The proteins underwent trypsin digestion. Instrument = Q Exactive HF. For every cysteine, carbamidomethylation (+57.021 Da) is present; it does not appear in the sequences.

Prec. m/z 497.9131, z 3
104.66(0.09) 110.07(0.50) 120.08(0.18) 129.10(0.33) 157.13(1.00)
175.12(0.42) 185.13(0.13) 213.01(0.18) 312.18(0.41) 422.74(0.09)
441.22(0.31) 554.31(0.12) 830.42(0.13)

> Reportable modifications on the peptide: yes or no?
Modified: yes (oxidation on M3).

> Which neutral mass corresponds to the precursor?
1490.717 Da [(m/z − 1.00728) × 3].

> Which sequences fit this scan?
ALM(+15.99)SDKEFIEHR
How sure: confident, 99%
Close rivals: none in contention

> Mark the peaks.
110.07 → Imm-H
120.08 → Imm-F
157.13 → a2
175.12 → y1
185.13 → b2
312.18 → y2
441.22 → y3
554.31 → y4
830.42 → y6

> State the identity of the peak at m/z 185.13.
At m/z 185.13 the ion is b2, which denotes the first 2 residues (AL), charge 1+.

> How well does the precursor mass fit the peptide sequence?
We calculate m/z 497.9135, so the error is -0.9 ppm.